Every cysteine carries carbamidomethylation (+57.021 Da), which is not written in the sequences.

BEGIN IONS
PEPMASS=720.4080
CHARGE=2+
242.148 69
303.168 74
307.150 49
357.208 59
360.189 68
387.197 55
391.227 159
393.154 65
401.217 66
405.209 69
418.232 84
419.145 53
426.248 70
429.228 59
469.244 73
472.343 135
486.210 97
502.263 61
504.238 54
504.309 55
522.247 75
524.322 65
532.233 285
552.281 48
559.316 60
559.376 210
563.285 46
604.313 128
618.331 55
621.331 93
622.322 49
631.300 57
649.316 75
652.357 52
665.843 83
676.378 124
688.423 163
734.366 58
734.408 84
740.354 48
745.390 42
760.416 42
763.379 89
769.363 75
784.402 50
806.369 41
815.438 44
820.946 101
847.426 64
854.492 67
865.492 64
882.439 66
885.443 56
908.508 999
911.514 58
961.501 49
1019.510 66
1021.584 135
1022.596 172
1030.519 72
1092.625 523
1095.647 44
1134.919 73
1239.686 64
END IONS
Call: SLFAIGYESLVLK 0.99
Modified residues: none
Molecular formula: C69H110N14O19
Theoretical neutral mass: 1438.8072 Da
Precursor error: -4.0 ppm
Share of listed intensity explained: 39%
Cleavages seen: 8 of 12
Measured neutral mass: 1438.801 Da
Annotated peaks:
m/z 472.34: y4
m/z 559.38: y5
m/z 688.42: y6
m/z 426.25: y7++
m/z 908.51: y8
m/z 1021.58: y9
m/z 1092.63: y10
m/z 1239.69: y11
m/z 401.22: b4-H2O
m/z 242.15: internal AIG
m/z 405.21: internal AIGY

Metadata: Derived from Mus musculus. Proteolytic enzyme: trypsin. Analysis was carried out on timsTOF Pro. Processing: isotope clusters collapsed and converted to charge 1; other peaks left as measured.